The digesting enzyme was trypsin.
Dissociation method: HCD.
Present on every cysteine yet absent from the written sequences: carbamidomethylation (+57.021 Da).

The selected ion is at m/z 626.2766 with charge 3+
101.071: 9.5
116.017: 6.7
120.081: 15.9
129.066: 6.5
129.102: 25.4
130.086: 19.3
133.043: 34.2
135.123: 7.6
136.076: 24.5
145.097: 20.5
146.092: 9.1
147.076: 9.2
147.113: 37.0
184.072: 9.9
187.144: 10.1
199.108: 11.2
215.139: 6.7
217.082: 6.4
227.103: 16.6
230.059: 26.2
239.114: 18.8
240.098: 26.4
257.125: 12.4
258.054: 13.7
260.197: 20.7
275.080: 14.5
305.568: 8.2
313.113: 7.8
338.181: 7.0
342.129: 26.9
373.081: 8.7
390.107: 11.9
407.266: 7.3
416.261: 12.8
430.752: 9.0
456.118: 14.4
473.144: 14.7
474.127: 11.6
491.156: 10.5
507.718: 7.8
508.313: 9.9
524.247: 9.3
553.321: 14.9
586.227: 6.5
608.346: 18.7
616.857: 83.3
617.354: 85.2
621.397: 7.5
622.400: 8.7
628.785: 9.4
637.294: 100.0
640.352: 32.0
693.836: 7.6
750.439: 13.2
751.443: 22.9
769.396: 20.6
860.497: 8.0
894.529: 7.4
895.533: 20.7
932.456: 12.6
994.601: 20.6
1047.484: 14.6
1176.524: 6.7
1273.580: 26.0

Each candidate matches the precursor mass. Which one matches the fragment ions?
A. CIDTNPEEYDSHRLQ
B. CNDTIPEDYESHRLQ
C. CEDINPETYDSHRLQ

B, that is, CNDTIPEDYESHRLQ.

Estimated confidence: almost certain
Fragment assignments: 637.294 y10++; 133.043 a1+; 640.352 y5+; 342.129 int PED; 1273.580 y10+; 136.076 imm Y; 769.396 y6+; 553.321 y4+; 473.144 b4-H2O+; 1047.484 y8+; 275.080 b2+; 258.054 b2-NH3+; 416.261 y3+; 932.456 y7+; 390.107 b3+; 474.127 b4-NH3+; 491.156 b4+; 101.071 imm Q; 628.785 y10-NH3++; 524.247 y8++; 147.076 y1+; 373.081 b3-NH3+; 693.836 y11++; 1176.524 y9+; 129.066 y1-H2O+; 586.227 b5-H2O+